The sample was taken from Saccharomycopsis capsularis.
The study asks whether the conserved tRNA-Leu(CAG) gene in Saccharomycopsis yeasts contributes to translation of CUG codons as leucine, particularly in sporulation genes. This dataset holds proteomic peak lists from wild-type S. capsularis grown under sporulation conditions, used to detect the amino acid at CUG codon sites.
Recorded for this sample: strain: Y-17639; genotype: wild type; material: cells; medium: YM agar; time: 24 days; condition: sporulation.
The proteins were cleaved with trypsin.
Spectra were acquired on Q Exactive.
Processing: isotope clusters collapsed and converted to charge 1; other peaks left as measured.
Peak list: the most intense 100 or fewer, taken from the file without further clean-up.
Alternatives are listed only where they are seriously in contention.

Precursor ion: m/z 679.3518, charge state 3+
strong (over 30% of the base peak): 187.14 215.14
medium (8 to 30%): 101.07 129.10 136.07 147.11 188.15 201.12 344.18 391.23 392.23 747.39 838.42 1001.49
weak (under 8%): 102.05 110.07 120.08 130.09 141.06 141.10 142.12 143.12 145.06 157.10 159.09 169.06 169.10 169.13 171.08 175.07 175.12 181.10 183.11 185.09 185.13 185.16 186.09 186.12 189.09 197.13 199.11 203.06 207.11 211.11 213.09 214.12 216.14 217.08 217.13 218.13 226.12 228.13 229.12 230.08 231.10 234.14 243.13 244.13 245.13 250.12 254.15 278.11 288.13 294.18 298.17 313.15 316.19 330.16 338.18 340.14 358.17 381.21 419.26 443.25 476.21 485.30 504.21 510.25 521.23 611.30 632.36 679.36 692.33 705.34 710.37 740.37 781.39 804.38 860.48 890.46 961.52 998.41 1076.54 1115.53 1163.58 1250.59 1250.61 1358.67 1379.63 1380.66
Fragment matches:
mz,ion
147.11,y1 +K
234.14,y2 +S
419.26,y3 +K(+57.02)
632.36,y5 +NV
747.39,y6 +D
860.48,y7 +I
961.52,y8 +T
1076.54,y9 +D
1163.58,y10 +S
1250.61,y11 +S
1379.63,y12 +E
804.38,y14²⁺ +EV
215.14,b2 +TI
316.19,b3 +T
129.10,y1-H2O
130.09,y1-NH3
197.13,b2-H2O
298.17,b3-H2O
187.14,a2
330.16,internal DTI
344.18,internal TLE
443.25,internal TLEV
102.05,imm. E
188.15,a2 isotope
216.14,b2 isotope
What it could be:
#1 TITLEVESSDTIDNVK(+57.02)SK (90%)
PTMs: carbamidomethylation on K16
Elemental formula: C85H146N22O35
Precursor mass error: +0.7 ppm
Explained intensity: 46%
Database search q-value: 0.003
Measured neutral mass: 2035.034 Da